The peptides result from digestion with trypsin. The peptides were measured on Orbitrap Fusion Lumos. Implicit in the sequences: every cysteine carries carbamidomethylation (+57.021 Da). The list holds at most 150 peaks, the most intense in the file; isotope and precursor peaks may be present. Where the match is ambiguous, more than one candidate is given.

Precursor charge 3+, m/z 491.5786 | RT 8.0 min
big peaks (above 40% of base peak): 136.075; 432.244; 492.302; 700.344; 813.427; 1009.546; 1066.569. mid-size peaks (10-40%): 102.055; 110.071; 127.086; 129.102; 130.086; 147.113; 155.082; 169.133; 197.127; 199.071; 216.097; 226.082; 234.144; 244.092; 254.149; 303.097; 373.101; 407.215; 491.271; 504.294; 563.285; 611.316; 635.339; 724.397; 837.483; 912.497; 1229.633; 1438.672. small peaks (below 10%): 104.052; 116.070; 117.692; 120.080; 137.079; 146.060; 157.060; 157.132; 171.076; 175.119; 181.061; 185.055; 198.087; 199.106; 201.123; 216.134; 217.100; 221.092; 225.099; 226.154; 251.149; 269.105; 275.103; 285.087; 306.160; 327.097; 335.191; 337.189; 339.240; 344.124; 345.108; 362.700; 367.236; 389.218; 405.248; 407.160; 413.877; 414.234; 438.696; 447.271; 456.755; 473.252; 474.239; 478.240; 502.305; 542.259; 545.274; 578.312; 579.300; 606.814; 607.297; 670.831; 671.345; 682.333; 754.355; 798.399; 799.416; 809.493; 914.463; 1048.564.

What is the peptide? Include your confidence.
NEYGPVLHMPTSK - very strong

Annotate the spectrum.
| m/z | ion |
|---|---|
| 147.113 | y1 |
| 234.144 | y2 |
| 335.191 | y3 |
| 432.244 | y4 |
| 563.285 | y5 |
| 700.344 | y6 |
| 813.427 | y7 |
| 407.215 | y7^2 |
| 912.497 | y8 |
| 456.755 | y8^2 |
| 1009.546 | y9 |
| 1066.569 | y10 |
| 1229.633 | y11 |
| 244.092 | b2 |
| 407.160 | b3 |
| 129.102 | y1-18 |
| 130.086 | y1-17 |
| 216.134 | y2-18 |
| 414.234 | y4-18 |
| 545.274 | y5-18 |
| 682.333 | y6-18 |
| 1048.564 | y10-18 |
| 670.831 | y12-18^2 |
| 226.082 | b2-18 |
| 216.097 | a2 |
| 127.086 | internal-GP-28 |
| 155.082 | internal-GP |
| 169.133 | internal-PV-28 |
| 197.127 | internal-PV |
| 199.106 | internal-PT |
| 221.092 | internal-YG |
| 251.149 | internal-LH |
| 254.149 | internal-GPV |
| 269.105 | internal-HM |
| 367.236 | internal-GPVL |
| 447.271 | internal-PVLH |
| 578.312 | internal-PVLHM |
| 102.055 | imm. E |
| 104.052 | imm. M |
| 110.071 | imm. H |
| 136.075 | imm. Y |
| 137.079 | imm. Y+i |
| 217.100 | a2+i |

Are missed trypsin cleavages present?
No site was missed.

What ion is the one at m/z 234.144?
The peak at m/z 234.144 belongs to y2, i.e. the last 2 residues (SK), charge 1+.